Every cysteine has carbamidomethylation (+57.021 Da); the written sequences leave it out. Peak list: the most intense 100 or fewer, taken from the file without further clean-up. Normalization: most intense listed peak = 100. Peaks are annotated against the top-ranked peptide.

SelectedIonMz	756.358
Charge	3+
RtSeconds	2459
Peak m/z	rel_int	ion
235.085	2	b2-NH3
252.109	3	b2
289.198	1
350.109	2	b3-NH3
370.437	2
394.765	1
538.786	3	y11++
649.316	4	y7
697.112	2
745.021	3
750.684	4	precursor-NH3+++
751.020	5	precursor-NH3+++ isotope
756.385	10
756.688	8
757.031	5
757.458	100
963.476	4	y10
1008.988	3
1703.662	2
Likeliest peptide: NHDKEFYQEIGEKGGEATSK (low, 60%)

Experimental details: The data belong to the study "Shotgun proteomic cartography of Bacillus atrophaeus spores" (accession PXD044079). The biological material was derived from Bacillus atrophaeus ATCC 9372. Sample conditions: strain: ATCC 9372; material: spores; extract: SDS-PAGE single band, trypsin digest. The protease used was trypsin. These spectra were measured on Q Exactive HF.